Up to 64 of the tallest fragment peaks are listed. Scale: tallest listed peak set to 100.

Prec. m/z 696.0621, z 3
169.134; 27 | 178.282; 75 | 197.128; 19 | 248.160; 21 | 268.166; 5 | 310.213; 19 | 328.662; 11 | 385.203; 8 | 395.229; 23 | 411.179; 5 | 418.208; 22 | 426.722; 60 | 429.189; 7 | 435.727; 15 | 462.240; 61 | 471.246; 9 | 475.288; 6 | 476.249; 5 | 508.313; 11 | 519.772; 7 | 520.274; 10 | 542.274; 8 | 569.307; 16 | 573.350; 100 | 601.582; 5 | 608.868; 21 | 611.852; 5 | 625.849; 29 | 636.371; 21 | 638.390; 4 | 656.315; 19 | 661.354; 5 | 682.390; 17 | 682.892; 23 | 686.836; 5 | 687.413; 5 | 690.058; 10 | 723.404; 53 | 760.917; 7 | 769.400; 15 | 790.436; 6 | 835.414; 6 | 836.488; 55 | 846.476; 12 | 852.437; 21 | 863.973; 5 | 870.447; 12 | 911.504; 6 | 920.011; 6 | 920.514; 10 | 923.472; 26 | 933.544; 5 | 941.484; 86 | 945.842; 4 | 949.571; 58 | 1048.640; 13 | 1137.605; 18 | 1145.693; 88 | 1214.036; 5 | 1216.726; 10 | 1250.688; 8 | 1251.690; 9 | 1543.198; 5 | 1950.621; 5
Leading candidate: HYQLNLTAPVLLSQLFTK
Confidence: 99%
Could also be: none
Modified residues: none
Molecular formula: C98H156N24O26
Monoisotopic mass: 2085.1623 Da
Precursor error: +1.1 ppm
Explained intensity: 86%
Backbone bonds with an ion: 14 of 17
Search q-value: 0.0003
Neutral mass: 2085.164 Da
Order taken from the database: H1-Q3, T17-K18
Labelled peaks:
169.134; 27 PV-CO internal | 178.282; 75 ? | 197.128; 19 PV internal | 248.160; 21 y2 | 268.166; 5 APV internal | 310.213; 19 PVL internal | 328.662; 11 b5^2 | 385.203; 8 b6^2 | 395.229; 23 y3 | 411.179; 5 b3-H2O | 418.208; 22 ? | 426.722; 60 b7-H2O^2 | 429.189; 7 b3 | 435.727; 15 b7^2 | 462.240; 61 b8-H2O^2 | 471.246; 9 b8^2 | 475.288; 6 y8^2 | 476.249; 5 SQLF internal | 508.313; 11 y4 | 519.772; 7 b9^2 | 520.274; 10 ? | 542.274; 8 b4 | 569.307; 16 b10^2 | 573.350; 100 y10^2 | 601.582; 5 ? | 608.868; 21 y11^2 | 611.852; 5 ? | 625.849; 29 b11^2 | 636.371; 21 y5 | 638.390; 4 PVLLSQ internal | 656.315; 19 b5 | 661.354; 5 ? | 682.390; 17 b12^2 | 682.892; 23 b12^2 M+1 | 686.836; 5 ? | 687.413; 5 ? | 690.058; 10 prec-H2O^3 | 723.404; 53 y6 | 760.917; 7 ? | 769.400; 15 b6 | 790.436; 6 ? | 835.414; 6 ? | 836.488; 55 y7 | 846.476; 12 b15^2 | 852.437; 21 b7-H2O | 863.973; 5 ? | 870.447; 12 b7 | 911.504; 6 b16-NH3^2 | 920.011; 6 b16^2 | 920.514; 10 b16^2 M+1 | 923.472; 26 b8-H2O | 933.544; 5 ? | 941.484; 86 b8 | 945.842; 4 ? | 949.571; 58 y8 | 1048.640; 13 y9 | 1137.605; 18 b10 | 1145.693; 88 y10 | 1214.036; 5 ? | 1216.726; 10 y11 | 1250.688; 8 b11 | 1251.690; 9 b11 M+1 | 1543.198; 5 ? | 1950.621; 5 ?

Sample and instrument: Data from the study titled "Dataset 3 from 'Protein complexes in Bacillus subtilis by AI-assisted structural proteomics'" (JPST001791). Species of origin: Bacillus subtilis subsp. subtilis str. 168. The sample: strain: 168; material: cells, soluble proteome; treatment: in-cell crosslinking with DSSO; extract: crosslinked peptides enriched by cation exchange and size exclusion chromatography. Proteins were cut into peptides with trypsin. Run on Orbitrap Fusion Lumos.